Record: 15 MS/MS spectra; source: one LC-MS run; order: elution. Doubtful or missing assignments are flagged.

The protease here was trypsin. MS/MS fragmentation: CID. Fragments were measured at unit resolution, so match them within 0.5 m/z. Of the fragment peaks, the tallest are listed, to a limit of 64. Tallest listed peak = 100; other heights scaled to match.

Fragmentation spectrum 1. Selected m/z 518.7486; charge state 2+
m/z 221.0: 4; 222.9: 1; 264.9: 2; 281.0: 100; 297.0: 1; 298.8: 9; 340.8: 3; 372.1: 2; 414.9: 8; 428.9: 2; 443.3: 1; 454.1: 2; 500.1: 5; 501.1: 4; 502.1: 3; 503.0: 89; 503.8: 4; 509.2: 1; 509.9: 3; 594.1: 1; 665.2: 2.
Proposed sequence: ASNVAGSDTSK [good]
Error: -0.6 ppm
Fragment matches:
372.1 b4
500.1 b6
509.9 precursor-18^2+
665.2 y7

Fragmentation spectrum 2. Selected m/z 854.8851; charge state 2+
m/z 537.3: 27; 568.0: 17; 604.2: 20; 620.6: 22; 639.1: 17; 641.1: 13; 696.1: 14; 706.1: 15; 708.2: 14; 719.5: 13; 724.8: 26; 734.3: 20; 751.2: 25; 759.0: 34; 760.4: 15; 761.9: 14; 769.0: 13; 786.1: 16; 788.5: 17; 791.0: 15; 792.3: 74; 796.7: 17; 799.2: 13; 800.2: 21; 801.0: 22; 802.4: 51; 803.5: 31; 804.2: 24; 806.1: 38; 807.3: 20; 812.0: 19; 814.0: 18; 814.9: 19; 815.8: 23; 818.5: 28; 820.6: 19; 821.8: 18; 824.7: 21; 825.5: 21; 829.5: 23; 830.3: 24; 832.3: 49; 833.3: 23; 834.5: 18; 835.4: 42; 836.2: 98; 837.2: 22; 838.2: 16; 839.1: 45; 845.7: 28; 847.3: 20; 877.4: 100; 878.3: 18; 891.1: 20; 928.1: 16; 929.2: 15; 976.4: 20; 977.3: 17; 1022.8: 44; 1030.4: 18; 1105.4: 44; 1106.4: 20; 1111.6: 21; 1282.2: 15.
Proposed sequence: VEM[+15.9949]EVEVSEDDANVK [tentative]
Fragment matches:
604.2 b5
832.3 b7
833.3 b7 iso1
877.4 y8
878.3 y8 iso1
976.4 y9
1030.4 b9-18
1105.4 y10
1106.4 y10 iso1

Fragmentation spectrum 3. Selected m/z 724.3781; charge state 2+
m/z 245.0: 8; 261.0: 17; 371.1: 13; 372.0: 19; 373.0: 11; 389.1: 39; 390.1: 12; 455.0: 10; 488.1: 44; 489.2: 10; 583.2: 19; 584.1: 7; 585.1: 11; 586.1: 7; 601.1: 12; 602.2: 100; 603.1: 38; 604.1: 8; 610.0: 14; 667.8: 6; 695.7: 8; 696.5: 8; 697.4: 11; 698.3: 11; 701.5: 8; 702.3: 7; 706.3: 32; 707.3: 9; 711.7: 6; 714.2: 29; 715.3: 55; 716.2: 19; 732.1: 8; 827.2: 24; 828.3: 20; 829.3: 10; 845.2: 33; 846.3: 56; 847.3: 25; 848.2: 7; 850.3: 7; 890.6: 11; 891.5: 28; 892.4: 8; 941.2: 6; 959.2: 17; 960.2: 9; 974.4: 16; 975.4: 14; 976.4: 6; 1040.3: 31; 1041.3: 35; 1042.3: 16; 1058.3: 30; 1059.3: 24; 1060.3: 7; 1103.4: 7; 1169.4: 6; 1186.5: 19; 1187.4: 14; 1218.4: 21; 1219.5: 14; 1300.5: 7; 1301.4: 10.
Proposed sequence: GSRSTIKDNINDK [firm]
Error: -0.7 ppm
Fragment matches:
245.0 y2-17
371.1 b4-17
585.1 b6-17 or y5-18
602.2 b6
695.7 y12^2+
715.3 precursor-18^2+
827.2 b8-18
845.2 b8
846.3 y7
847.3 y7 iso1
959.2 y8 or b9
1169.4 b11-17
1186.5 b11
1187.4 b11 iso1
1301.4 b12

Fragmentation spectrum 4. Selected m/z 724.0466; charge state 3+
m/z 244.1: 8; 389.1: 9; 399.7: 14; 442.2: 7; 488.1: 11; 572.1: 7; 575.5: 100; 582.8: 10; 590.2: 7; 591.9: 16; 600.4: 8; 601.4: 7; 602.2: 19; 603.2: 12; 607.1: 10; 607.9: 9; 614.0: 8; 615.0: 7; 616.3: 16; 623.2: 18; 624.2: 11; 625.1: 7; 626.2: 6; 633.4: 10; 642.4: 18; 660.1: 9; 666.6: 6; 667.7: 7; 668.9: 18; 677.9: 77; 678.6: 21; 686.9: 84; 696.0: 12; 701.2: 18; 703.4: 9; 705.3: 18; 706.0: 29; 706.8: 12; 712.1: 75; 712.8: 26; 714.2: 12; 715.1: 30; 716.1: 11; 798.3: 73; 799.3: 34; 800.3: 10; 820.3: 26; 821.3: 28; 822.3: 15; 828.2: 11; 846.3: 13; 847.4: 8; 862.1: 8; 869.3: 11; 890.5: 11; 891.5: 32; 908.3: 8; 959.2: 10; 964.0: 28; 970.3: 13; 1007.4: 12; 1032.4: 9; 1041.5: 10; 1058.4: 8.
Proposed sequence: KAAATETPIETSTAPSLEGAPK [good]
Error: +0.7 ppm
Fragment matches:
244.1 y2
442.2 b9^2+
591.9 b12-18^2+
642.4 b13-18^2+
677.9 b14-18^2+
686.9 b14^2+
701.2 y14^2+ or y7
798.3 y8
799.3 y8 iso1
964.0 b20^2+
970.3 y10

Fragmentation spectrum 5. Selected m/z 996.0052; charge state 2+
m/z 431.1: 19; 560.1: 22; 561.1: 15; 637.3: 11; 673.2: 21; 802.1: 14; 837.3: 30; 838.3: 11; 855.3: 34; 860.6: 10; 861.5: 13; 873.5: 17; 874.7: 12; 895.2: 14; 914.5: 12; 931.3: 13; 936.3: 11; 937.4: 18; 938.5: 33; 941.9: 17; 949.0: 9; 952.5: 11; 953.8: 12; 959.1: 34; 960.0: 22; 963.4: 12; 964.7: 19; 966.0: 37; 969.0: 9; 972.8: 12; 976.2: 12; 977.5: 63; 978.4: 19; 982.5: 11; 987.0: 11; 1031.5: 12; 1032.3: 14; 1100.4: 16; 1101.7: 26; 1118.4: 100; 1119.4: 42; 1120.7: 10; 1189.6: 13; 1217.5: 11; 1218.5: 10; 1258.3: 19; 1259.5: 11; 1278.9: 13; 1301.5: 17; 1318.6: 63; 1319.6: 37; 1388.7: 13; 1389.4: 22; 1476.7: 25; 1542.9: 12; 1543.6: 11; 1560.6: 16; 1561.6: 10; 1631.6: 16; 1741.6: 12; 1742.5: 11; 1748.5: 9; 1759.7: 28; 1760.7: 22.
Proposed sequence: GLVSSASATVSTQELEAQGR [firm]
Error: -0.4 ppm
Fragment matches:
431.1 y4
560.1 y5
673.2 y6 or b8
802.1 y7
855.3 b10-18
861.5 y17^2+
873.5 b10
987.0 precursor-18^2+
1031.5 y9
1100.4 y10-18
1118.4 y10
1119.4 y10 iso1
1189.6 b13
1217.5 y11
1218.5 y11 iso1
1301.5 b14-17 or y12-17
1318.6 y12
1319.6 y12 iso1
1389.4 y13
1476.7 y14
1543.6 b16-17
1560.6 b16
1561.6 b16 iso1
1631.6 b17
1759.7 b18
1760.7 b18 iso1

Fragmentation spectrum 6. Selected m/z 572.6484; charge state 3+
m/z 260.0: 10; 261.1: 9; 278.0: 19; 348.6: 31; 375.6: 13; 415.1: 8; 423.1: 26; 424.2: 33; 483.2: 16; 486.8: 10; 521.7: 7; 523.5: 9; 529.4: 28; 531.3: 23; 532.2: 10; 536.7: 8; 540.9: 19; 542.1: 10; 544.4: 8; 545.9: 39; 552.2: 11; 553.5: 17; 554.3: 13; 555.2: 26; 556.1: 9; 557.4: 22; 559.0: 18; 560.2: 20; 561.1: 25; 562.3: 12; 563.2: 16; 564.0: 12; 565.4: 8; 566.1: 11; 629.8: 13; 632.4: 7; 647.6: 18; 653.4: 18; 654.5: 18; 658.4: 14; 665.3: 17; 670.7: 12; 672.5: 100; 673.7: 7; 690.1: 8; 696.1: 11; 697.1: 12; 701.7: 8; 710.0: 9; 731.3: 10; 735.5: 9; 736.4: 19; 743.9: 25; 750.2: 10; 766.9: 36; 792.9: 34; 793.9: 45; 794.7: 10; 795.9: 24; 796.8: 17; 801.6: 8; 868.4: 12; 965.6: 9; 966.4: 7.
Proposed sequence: ALMGGGGKAKVSGRPSSR [tentative]
Fragment matches:
529.4 b12^2+
544.4 b7
672.5 y14^2+ or b8
766.9 y16^2+

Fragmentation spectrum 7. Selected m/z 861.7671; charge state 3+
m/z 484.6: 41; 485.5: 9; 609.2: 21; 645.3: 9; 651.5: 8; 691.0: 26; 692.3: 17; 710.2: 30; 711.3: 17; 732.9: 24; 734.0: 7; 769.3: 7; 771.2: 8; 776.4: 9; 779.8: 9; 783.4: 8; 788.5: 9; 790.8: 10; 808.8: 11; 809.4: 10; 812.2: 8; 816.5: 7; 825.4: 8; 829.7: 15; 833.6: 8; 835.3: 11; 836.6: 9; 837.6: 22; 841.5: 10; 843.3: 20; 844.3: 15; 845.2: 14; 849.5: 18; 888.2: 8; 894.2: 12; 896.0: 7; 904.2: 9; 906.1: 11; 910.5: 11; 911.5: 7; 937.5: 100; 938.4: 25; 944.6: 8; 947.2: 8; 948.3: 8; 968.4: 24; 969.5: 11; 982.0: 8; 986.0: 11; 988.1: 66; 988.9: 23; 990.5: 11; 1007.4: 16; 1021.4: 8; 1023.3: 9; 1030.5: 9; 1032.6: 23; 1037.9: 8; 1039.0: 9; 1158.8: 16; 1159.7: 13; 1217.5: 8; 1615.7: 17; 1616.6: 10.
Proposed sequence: DSPPLVTPPQSPPSSQPPAMTQAPR [good]
Error: -0.2 ppm
Fragment matches:
484.6 y9^2+
609.2 b6
710.2 b7
711.3 b7 iso1
732.9 y14^2+
776.4 y15^2+
808.8 b16^2+
904.2 b9
937.5 y18^2+
968.4 y9
969.5 y9 iso1
988.1 y19^2+
1032.6 b10
1037.9 y20^2+
1615.7 b16
1616.6 b16 iso1

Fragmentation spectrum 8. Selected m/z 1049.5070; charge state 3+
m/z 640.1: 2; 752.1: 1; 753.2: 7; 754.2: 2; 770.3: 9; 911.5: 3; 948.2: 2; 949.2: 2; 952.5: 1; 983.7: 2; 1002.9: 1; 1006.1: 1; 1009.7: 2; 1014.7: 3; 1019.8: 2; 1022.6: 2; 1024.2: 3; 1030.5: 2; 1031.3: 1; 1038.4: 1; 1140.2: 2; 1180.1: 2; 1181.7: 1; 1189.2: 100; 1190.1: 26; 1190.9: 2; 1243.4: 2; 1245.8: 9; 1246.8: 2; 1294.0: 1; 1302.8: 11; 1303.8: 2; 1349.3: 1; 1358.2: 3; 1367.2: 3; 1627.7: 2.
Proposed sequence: GDELQNIPGEQVTEEQFTDEQGNIVTKK [tentative]
Fragment matches:
640.1 b6-17
753.2 b7-17
754.2 b7-17 iso1
770.3 b7
911.5 y24^3+
983.7 y17^2+
1030.5 y27^3+
1189.2 y21^2+
1245.8 y22^2+
1302.8 y23^2+

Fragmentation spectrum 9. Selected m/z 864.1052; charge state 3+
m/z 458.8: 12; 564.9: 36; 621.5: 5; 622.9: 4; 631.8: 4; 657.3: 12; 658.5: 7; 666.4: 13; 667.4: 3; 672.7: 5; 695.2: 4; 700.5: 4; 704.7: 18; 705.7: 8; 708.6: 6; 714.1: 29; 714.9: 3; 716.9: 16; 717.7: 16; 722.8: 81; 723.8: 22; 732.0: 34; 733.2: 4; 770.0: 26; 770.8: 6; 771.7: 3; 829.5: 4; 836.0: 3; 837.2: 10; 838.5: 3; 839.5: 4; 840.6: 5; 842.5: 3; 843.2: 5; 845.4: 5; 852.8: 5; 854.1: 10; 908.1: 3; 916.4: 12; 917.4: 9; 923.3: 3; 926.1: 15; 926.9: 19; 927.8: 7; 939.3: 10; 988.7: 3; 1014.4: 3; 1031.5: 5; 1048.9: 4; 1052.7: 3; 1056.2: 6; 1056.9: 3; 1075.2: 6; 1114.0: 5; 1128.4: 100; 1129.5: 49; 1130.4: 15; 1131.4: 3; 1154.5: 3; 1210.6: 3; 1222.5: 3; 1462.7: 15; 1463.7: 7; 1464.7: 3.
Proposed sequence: KGLTEQQTQFTSLPDPPEVEFAK [firm]
Error: -1.0 ppm
Fragment matches:
458.8 y8^2+
564.9 y10^2+
631.8 b11^2+
657.3 b6
666.4 b12-18^2+
722.8 b13-18^2+
732.0 b13^2+
852.8 y15^2+
916.4 y8
917.4 y8 iso1
926.1 b17-18^2+
1048.9 b19^2+
1128.4 y10
1129.5 y10 iso1
1462.7 b13
1463.7 b13 iso1

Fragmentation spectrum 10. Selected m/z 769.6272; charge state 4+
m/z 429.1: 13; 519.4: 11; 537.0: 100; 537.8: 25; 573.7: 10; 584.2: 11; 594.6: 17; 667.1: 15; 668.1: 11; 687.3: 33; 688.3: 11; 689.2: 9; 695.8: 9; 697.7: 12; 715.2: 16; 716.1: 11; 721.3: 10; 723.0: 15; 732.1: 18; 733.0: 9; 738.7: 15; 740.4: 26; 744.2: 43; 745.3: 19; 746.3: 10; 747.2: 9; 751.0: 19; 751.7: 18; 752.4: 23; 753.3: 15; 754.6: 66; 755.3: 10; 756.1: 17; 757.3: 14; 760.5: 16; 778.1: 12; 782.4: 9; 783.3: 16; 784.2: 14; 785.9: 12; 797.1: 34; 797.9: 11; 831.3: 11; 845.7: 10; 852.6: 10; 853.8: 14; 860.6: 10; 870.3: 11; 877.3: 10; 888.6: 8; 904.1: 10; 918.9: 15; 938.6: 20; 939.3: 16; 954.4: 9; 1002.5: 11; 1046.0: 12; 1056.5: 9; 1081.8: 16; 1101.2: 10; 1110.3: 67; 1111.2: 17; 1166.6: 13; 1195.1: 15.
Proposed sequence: VTGLVEGNEYEFHVMAENAAGIGPASGISR [good]
Error: +1.0 ppm
Fragment matches:
519.4 y5
687.3 y7
688.3 y7 iso1
744.2 y8
745.3 y8 iso1
751.7 y16^2+
752.4 b8-18
753.3 b8-18 iso1
1046.0 b19^2+
1056.5 y12
1081.8 b20^2+
1110.3 b21^2+
1166.6 b22^2+
1195.1 b23^2+

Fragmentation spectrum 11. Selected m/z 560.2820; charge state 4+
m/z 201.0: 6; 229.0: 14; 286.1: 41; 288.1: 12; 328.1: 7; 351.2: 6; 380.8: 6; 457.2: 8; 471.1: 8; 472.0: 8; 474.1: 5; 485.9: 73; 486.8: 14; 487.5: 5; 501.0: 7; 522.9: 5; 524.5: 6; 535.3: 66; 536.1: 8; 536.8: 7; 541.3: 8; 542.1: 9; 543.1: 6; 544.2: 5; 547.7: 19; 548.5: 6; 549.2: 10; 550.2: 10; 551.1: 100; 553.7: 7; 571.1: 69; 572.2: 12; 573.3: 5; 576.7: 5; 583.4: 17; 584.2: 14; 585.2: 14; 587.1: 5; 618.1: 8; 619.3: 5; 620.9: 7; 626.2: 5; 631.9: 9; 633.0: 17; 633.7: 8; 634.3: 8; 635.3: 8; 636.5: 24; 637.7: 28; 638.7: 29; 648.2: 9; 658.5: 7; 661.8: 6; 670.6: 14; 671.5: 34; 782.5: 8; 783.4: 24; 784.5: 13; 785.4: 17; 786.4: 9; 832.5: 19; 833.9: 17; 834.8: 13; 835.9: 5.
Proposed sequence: EERGEAAAAGAGVPAEAAGRGAGGR [good]
Error: +4.1 ppm
Fragment matches:
535.3 y12^2+
585.2 b13^2+ or y13^2+
633.7 b14^2+
833.9 b19^2+

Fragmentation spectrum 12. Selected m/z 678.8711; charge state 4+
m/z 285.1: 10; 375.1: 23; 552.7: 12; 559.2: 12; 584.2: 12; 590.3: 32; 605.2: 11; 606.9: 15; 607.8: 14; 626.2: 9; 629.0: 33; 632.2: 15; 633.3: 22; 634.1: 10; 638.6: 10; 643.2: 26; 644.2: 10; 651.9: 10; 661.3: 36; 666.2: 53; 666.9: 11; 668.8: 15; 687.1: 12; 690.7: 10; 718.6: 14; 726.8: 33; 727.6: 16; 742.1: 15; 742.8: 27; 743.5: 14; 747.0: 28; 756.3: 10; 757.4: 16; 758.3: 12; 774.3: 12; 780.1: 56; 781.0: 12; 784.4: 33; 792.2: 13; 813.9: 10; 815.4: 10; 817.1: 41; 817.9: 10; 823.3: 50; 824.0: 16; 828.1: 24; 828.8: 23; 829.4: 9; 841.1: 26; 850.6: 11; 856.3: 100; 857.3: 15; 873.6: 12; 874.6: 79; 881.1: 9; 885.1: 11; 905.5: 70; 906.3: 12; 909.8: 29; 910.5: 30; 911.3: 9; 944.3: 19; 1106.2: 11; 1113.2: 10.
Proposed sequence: KSPTGPLDRDALLQYLEQQALEVK [firm]
Error: +2.2 ppm
Fragment matches:
375.1 y3
559.2 y5
590.3 b16^3+
626.2 b12^2+
747.0 b14^2+
780.1 b21^3+
815.4 y7
823.3 b22^3+ or y14^2+
828.8 b15^2+
856.3 b23^3+
881.1 y15^2+
885.1 b16^2+
944.3 y8

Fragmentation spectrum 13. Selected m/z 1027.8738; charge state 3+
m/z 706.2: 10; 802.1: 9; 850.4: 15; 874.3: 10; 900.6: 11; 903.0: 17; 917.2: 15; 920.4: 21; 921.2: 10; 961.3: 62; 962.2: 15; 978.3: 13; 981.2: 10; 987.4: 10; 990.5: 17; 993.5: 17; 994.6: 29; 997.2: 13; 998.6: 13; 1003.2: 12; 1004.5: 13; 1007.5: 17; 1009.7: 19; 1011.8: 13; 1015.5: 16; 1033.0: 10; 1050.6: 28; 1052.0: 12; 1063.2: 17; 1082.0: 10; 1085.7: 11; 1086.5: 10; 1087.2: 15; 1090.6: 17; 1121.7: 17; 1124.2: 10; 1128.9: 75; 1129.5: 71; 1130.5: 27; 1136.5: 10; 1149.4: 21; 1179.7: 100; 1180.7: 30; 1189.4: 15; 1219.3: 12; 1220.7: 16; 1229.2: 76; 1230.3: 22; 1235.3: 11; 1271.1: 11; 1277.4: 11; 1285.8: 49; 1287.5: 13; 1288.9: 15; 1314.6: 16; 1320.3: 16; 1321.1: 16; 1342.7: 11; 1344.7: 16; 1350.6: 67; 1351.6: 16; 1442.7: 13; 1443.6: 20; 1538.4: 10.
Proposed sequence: VPSVEIVTPQLPTVEVEKEQLEMVEMK [good]
Error: -1.0 ppm
Fragment matches:
990.5 y8-17
1007.5 y8
1050.6 b10
1128.9 y19^2+
1136.5 y9
1179.7 y20^2+
1229.2 y21^2+
1285.8 y22^2+
1288.9 b23^2+
1350.6 y23^2+

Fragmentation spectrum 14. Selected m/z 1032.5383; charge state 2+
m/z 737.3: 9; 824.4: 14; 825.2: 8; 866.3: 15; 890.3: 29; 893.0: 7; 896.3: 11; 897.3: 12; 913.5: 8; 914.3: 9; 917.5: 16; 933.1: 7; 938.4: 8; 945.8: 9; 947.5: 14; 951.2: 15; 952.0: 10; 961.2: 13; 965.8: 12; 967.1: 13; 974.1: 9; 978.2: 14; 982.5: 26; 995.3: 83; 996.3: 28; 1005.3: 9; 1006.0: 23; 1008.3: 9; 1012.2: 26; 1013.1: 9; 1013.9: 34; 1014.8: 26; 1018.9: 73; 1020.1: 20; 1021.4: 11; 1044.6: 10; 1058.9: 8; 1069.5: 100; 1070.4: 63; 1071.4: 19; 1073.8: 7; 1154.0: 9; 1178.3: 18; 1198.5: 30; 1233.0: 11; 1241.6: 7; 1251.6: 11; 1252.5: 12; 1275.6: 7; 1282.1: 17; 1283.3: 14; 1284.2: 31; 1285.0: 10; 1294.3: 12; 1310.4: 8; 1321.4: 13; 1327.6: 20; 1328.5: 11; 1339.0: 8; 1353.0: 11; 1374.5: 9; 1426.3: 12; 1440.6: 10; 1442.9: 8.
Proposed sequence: AVNPELLEEPPALSFFYK [good]
Error: +0.2 ppm
Fragment matches:
737.3 b7
866.3 b8
890.3 y15^2+
947.5 y16^2+
995.3 b9
996.3 b9 iso1
1069.5 y9
1070.4 y9 iso1
1198.5 y10
1310.4 y11-17
1327.6 y11
1328.5 y11 iso1
1440.6 y12

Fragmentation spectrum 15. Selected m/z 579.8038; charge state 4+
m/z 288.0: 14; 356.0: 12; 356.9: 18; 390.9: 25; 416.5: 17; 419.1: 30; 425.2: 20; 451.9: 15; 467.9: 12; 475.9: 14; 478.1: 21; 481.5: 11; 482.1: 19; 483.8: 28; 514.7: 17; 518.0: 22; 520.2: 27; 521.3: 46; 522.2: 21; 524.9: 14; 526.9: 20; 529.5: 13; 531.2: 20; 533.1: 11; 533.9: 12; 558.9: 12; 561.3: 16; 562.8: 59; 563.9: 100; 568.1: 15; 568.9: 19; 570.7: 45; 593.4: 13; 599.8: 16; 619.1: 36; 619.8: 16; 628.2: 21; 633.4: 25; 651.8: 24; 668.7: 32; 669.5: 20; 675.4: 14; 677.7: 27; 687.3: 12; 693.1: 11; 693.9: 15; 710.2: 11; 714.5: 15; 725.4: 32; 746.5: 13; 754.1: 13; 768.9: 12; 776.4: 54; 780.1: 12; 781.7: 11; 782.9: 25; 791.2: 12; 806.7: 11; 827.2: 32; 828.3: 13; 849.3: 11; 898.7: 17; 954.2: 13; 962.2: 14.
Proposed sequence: FKPFTVEIVDSVEAYATMLR [firm]
Error: -0.5 ppm
Fragment matches:
288.0 y2
419.1 y3
425.2 b7^2+
520.2 y4 or b4
570.7 y10^2+
628.2 y11^2+
677.7 y12^2+
746.5 b13^2+
781.7 b14^2+
849.3 b7
954.2 y8